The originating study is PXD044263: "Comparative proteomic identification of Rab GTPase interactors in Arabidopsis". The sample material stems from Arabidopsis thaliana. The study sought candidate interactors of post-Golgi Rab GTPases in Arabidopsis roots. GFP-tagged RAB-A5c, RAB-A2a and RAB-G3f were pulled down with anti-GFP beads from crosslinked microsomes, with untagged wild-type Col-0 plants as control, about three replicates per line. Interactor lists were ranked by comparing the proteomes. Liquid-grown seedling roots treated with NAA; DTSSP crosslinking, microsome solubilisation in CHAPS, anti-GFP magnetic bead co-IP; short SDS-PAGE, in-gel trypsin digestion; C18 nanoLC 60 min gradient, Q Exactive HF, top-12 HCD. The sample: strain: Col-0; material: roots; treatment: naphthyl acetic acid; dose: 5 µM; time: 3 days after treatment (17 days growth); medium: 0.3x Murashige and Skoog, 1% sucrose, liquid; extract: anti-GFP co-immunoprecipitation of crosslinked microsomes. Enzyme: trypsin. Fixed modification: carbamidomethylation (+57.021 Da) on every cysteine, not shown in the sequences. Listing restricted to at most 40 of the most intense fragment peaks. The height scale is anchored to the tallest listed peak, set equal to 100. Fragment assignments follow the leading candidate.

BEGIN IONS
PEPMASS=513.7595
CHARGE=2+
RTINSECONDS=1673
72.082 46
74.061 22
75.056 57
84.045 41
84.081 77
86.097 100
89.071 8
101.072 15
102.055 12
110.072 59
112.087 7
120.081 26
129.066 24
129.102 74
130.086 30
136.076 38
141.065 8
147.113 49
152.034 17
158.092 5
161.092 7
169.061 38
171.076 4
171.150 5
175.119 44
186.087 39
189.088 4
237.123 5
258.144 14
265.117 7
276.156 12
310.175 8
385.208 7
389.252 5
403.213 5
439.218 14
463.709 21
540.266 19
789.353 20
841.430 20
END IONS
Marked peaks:
* 74.061 = imm(T)
* 84.045 = imm(E-H2O)
* 84.081 = imm(K-NH3)
* 86.097 = imm(L/I)
* 101.072 = imm(Q)
* 102.055 = imm(E)
* 129.102 = y1-H2O
* 130.086 = y1-NH3
* 136.076 = imm(Y)
* 147.113 = y1
* 158.092 = a2
* 169.061 = b2-NH3
* 186.087 = b2
* 258.144 = y2-H2O
* 276.156 = y2
* 439.218 = y3
* 540.266 = y4
* 841.430 = y7
Sequence: GQSTITYEK
Probability correct: 99%
Could also be: none found
Modifications: none
Precursor neutral mass: 1025.504 Da
Stretches of unproven order: G1-Q2, S3-I5